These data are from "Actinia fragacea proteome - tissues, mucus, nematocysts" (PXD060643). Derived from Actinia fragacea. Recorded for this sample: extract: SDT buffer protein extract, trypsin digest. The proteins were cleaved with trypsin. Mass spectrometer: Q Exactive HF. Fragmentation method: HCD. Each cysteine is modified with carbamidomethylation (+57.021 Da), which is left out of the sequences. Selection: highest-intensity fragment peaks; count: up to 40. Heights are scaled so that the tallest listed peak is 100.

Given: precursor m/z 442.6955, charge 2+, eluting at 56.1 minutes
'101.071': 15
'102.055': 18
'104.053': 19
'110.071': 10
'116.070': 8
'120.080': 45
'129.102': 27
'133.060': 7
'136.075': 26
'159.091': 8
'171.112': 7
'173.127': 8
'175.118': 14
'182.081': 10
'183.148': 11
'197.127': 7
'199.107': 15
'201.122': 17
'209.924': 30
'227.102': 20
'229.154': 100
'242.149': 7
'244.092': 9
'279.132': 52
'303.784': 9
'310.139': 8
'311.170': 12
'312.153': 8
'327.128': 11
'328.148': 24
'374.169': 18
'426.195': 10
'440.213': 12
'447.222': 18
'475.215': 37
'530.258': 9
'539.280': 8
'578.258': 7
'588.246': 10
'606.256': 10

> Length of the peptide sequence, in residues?
7 residues long.

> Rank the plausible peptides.
TPEFMPY 95%

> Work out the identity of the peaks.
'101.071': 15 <unknown>
'102.055': 18 <immonium E>
'104.053': 19 <immonium M>
'110.071': 10 <unknown>
'116.070': 8 <unknown>
'120.080': 45 <immonium F>
'129.102': 27 <unknown>
'133.060': 7 <unknown>
'136.075': 26 <immonium Y>
'159.091': 8 <unknown>
'171.112': 7 <a2>
'173.127': 8 <unknown>
'175.118': 14 <unknown>
'182.081': 10 <y1>
'183.148': 11 <unknown>
'197.127': 7 <unknown>
'199.107': 15 <b2>
'201.122': 17 <unknown>
'209.924': 30 <unknown>
'227.102': 20 <unknown>
'229.154': 100 <unknown>
'242.149': 7 <unknown>
'244.092': 9 <unknown>
'279.132': 52 <y2>
'303.784': 9 <unknown>
'310.139': 8 <b3-H2O>
'311.170': 12 <unknown>
'312.153': 8 <unknown>
'327.128': 11 <unknown>
'328.148': 24 <b3>
'374.169': 18 <internal PEF>
'426.195': 10 <unknown>
'440.213': 12 <unknown>
'447.222': 18 <a4>
'475.215': 37 <b4>
'530.258': 9 <unknown>
'539.280': 8 <unknown>
'578.258': 7 <a5>
'588.246': 10 <b5-H2O>
'606.256': 10 <b5>

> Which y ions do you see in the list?
y1 and y2.

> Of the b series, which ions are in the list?
b2, b3, b4 and b5.

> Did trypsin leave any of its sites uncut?
No missed cleavages.